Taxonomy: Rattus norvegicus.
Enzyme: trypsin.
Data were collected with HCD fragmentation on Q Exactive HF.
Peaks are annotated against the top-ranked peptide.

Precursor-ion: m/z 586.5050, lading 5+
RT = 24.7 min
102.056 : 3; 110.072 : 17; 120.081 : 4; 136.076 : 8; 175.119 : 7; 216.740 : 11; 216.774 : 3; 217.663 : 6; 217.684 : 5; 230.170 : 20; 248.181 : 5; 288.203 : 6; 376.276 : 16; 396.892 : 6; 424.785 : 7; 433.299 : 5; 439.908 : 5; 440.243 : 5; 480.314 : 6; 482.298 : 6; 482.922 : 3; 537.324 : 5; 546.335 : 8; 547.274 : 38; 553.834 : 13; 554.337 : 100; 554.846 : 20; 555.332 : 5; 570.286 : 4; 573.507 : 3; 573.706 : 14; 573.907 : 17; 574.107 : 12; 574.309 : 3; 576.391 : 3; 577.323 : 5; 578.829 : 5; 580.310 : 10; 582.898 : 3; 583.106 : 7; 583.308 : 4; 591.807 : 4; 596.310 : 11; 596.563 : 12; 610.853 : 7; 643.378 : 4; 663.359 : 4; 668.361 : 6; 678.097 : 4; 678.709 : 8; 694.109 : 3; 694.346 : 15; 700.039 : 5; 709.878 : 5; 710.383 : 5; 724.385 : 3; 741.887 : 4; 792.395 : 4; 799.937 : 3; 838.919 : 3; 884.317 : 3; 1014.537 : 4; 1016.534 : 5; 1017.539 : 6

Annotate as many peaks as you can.
Imm-E	102.056
Imm-H	110.072
Imm-F	120.081
tag ion	230.170
y(1)	376.276
b(6)^3+	396.892
y(3)^2+	424.785
b(7)^3+	439.908
b(7)^3+ iso1	440.243
y(4)^2+	482.298
b(8)^3+	482.922
y(5)-18^2+	537.324
y(5)^2+	546.335
b(3)	547.274
precursor-64^5+	573.706
precursor-64^5+ iso1	573.907
precursor-64^5+ iso2	574.107
precursor-64^5+ iso3	574.309
precursor-18^5+	582.898
precursor-17^5+	583.106
precursor-17^5+ iso1	583.308
y(6)^2+	610.853
y(7)^2+	668.361
b(4)	694.346
y(11)^3+	700.039
y(8)-64^2+	709.878
y(8)-64^2+ iso1	710.383
y(8)^2+	741.887

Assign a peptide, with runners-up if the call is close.
(tmt)-MADFHK(tmt)EEM(ox)DEQDK(tmt)DK(tmt)
Certainty: very high

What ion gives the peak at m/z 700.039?
The peak at m/z 700.039 belongs to y(11)^3+, i.e. the last 11 residues (KEEMDEQDKDK), charge 3+.